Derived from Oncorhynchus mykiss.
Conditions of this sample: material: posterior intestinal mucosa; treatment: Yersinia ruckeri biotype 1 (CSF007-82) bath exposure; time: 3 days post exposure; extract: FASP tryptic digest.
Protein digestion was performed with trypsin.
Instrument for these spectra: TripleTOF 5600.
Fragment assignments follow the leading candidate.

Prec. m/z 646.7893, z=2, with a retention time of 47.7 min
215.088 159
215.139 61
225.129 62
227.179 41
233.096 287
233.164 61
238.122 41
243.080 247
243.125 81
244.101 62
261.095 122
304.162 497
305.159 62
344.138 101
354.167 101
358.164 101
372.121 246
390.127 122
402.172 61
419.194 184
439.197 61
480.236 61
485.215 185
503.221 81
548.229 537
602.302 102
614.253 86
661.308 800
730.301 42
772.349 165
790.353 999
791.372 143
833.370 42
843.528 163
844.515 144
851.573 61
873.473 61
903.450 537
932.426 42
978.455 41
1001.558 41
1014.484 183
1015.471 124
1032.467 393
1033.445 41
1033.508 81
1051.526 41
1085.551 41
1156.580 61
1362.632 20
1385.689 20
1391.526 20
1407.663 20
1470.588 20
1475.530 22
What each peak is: y(6) 790.35, y(5) 661.31, y(4) 548.23, y(7) 903.45, y(2) 304.16, y(8) 1032.47, a(2) 233.10, b(2)-H2O 243.08, b(3)-H2O 372.12, b(4)-H2O 485.22, y(3) 419.19, y(8)-H2O 1014.48, y(6)-H2O 772.35, y(8)-NH3 1015.47, b(2) 261.10, b(3) 390.13, b(5)-H2O 614.25, b(4) 503.22
ID: EMELELEDER
Probability correct: 99%
Modifications: none | Formula: C52H85N13O23S | Theoretical neutral mass: 1291.5602 Da | Backbone bonds with an ion: 7 of 9 | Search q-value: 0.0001 | Measured neutral mass: 1291.564 Da | Residues the ladder does not order: E1-M2, E9-R10